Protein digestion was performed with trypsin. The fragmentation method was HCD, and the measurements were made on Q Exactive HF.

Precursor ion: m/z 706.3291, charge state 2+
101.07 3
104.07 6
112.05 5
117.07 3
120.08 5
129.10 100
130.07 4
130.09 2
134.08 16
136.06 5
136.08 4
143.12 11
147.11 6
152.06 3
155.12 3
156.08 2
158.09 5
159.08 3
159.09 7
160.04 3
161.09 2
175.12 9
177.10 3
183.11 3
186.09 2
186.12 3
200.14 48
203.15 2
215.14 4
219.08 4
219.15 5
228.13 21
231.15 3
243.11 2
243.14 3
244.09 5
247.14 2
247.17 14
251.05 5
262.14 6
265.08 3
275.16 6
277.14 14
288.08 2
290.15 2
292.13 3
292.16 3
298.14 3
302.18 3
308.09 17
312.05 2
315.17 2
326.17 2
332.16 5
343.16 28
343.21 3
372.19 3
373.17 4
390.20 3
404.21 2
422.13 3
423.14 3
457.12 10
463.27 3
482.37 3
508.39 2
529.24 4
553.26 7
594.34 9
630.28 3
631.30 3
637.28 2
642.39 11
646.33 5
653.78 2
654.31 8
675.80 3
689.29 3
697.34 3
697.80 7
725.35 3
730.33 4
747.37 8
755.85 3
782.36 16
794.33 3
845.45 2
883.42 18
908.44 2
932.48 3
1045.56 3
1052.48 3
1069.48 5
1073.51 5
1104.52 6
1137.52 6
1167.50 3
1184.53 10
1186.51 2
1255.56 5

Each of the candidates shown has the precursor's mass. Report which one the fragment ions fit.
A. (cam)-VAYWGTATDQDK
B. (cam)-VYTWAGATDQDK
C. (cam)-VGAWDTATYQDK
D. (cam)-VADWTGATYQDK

Option D. Tally of matched b and y ions: 6 for A, 4 for B, 7 for C and 15 for D.

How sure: 85%
Annotated peaks: imm(Q) at 101.07, a1+ at 129.10, y1-NH3+ at 130.09, imm(Y) at 136.08, y1+ at 147.11, internal TG at 159.08, imm(W) at 159.09, a2+ at 200.14, b2+ at 228.13, internal QD at 244.09, y2+ at 262.14, internal YQ at 292.13, a3+ at 315.17, b3+ at 343.16, y3-H2O+ at 372.19, y3-NH3+ at 373.17, y3+ at 390.20, b4+ at 529.24, y4+ at 553.26, b5+ at 630.28, y5-NH3+ at 637.28, y5+ at 654.31, y6+ at 725.35, y7+ at 782.36, y8+ at 883.42, y9-NH3+ at 1052.48, y9+ at 1069.48, y10-NH3+ at 1167.50, y10+ at 1184.53, y11+ at 1255.56